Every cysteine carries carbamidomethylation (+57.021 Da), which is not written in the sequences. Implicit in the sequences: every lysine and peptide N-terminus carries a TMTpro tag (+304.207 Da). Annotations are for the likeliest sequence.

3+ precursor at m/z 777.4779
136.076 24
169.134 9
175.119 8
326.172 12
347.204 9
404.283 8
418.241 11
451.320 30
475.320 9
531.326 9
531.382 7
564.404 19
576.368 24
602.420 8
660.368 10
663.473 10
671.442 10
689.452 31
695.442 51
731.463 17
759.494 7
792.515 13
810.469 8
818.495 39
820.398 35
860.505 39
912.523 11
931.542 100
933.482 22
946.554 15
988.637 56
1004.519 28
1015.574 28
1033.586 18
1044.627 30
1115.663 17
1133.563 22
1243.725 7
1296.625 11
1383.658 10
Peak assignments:
m/z 451.320: y(1) +K
m/z 564.404: y(2) +L
m/z 663.473: y(3) +V
m/z 792.515: y(4) +E
m/z 988.637: y(6) +PV
m/z 531.382: b(2) +II
m/z 602.420: b(3) +A
m/z 731.463: b(4) +E
m/z 860.505: b(5) +E
m/z 931.542: b(6) +A
m/z 1044.627: b(7) +I
m/z 1115.663: b(8) +A
m/z 1243.725: b(10) +AG
m/z 326.172: int. PVE
Peptide call: IIAEEAIAAGVPVEVLK
How sure: 99%
Other possibilities: none in contention
Modified residues: only the fixed ones | Formula: C95[13C]14H186N20[15N]4O30 | Monoisotopic mass: 2329.4118 Da | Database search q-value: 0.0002 | Protein match: Guanylate cyclase soluble subunit alpha-1 (Gucy1a1, P19686) | Residues: 116-132 | Species: Rattus norvegicus | Observed mass: 2329.412 Da
Likely co-fragmented peptide: VATLEQSYEALCELAATR (3+, m/z 777.07): y(1) 175.119, y(3) 347.204, y(4) 418.241, b(2) 475.320, y(5) 531.326, b(3) 576.368, y(6) 660.368, b(4) 689.452, b(5) 818.495, y(7) 820.398, y(8) 933.482, b(6) 946.554, y(9) 1004.519, b(7) 1033.586, y(10) 1133.563, y(11) 1296.625, y(12) 1383.658

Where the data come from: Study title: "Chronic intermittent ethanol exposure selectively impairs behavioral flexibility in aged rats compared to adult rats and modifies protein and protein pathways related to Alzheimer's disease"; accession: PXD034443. The material is from Rattus norvegicus. The sample: material: hippocampus; time: aged (70 weeks old at start); tmt mix: ethanol gavage and water gavage rats; fraction: 4. Digest: trypsin. Data acquired on Q Exactive HF.